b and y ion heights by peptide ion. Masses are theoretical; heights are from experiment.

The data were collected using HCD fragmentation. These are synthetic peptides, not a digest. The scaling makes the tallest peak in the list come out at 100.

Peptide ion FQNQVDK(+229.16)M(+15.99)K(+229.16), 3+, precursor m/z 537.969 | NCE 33
668.887/100.0 = y7(2+)
498.302/51.0 = y4(2+)
547.836/43.0 = y5(2+)
276.134/39.0 = b2
440.788/26.0 = y3(2+)
611.865/21.0 = y6(2+)
376.276/8.0 = y1
390.177/7.0 = b3
523.311/6.0 = y2
732.916/5.0 = y8(2+)

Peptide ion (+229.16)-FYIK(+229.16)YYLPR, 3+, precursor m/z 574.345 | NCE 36
668.889/100.0 = b6(2+)
587.357/79.0 = b5(2+)
175.119/73.0 = y1
725.431/73.0 = b7(2+)
505.826/61.0 = b4(2+)
672.898/41.0 = y8(2+)
272.172/29.0 = y2
377.239/24.0 = b1
540.302/24.0 = b2
548.319/14.0 = y4
773.957/13.0 = b8(2+)
591.366/11.0 = y7(2+)
385.256/10.0 = y3
653.386/10.0 = b3
534.824/7.0 = y6(2+)

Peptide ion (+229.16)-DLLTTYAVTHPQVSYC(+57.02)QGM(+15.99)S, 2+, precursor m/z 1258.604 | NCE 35
1007.561/100.0 = b7
345.197/87.0 = b1
571.365/82.0 = b3
1106.630/72.0 = b8
458.281/68.0 = b2
1207.677/62.0 = b9
785.427/59.0 = b12(2+)
773.461/54.0 = b5
672.413/49.0 = b4
936.524/49.0 = b6
834.962/38.0 = b13(2+)
1172.471/23.0 = y10
1344.736/20.0 = b10
878.478/18.0 = b14(2+)
672.872/15.0 = b10(2+)
438.165/14.0 = y4

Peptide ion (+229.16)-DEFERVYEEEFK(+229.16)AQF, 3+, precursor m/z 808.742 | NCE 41
345.197/100.0 = b1
474.240/99.0 = b2
621.308/91.0 = b3
453.730/64.0 = b5(2+)
778.359/58.0 = b10(2+)
750.351/57.0 = b4
649.317/41.0 = b8(2+)
869.508/30.0 = y5
713.838/29.0 = b9(2+)
851.894/23.0 = b11(2+)
166.086/19.0 = y1
1127.593/19.0 = y7
1040.515/17.0 = y14(2+)
998.551/14.0 = y6
584.795/13.0 = b7(2+)
906.452/12.0 = b5
1555.711/12.0 = b10
1256.636/10.0 = y8
503.264/9.0 = b6(2+)
902.459/9.0 = y12(2+)
975.994/9.0 = y13(2+)
1297.626/8.0 = b8
1419.699/8.0 = y9
1426.669/8.0 = b9
294.145/6.0 = y2
1702.780/6.0 = b11
1168.584/5.0 = b7

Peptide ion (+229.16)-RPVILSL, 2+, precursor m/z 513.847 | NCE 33
404.784/100.0 = b5(2+)
448.300/85.0 = b6(2+)
219.134/78.0 = y2
348.242/37.0 = b4(2+)
808.561/25.0 = b5
695.477/24.0 = b4
132.102/18.0 = y1
386.271/15.0 = b1
895.593/8.0 = b6
332.218/7.0 = y3
582.393/7.0 = b3
641.423/4.0 = y6

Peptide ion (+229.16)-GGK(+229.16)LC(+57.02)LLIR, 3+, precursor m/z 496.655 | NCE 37
544.339/100.0 = b6(2+)
600.881/94.0 = b7(2+)
175.119/90.0 = y1
601.386/76.0 = y8(2+)
487.797/70.0 = b5(2+)
657.423/34.0 = b8(2+)
407.781/24.0 = b4(2+)
288.203/18.0 = y2
351.239/8.0 = b3(2+)
674.402/8.0 = y5
787.486/5.0 = y6
401.287/4.0 = y3
514.371/4.0 = y4
287.192/3.0 = b1
572.875/1.0 = y7(2+)